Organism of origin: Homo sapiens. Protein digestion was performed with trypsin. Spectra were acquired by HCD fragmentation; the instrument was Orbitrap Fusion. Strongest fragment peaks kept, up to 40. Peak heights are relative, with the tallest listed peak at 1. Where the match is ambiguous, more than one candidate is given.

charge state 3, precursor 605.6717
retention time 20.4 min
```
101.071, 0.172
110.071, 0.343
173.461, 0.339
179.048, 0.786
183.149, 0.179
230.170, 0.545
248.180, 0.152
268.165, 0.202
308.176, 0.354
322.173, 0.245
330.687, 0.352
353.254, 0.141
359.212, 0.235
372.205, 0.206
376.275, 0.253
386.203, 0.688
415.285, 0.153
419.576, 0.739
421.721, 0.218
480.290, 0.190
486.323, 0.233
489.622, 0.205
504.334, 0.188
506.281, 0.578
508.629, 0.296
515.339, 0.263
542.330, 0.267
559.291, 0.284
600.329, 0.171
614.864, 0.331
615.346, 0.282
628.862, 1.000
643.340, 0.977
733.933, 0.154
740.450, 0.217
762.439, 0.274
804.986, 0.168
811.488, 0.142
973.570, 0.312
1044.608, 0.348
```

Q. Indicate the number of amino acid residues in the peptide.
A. Residues: 12.

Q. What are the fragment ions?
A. 179.048 y1+, 559.291 y5+, 973.570 y7+, 1044.608 y8+, 359.212 b1+, 506.281 b2+, 643.340 b3+, 322.173 b3++, 386.203 b4++, 421.721 b5++, 628.862 b7++, 733.933 b9++, 762.439 b10++, 615.346 a3+, 268.165 int(PIG), 415.285 int(GK[TMT6plex]), 486.323 int(AGK[TMT6plex]), 101.071 immonium Q, 110.071 immonium H, 230.170 tag ion

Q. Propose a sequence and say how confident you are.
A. [TMT6plex]-EFHQAGK[TMT6plex]PIGLC[Carbamidomethyl]
Posterior probability: 0.99

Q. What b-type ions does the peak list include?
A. b1, b2, b3, b4, b5, b7, b9 and b10.

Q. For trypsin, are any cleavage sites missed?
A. None present.

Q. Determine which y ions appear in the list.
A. y1, y5, y7 and y8.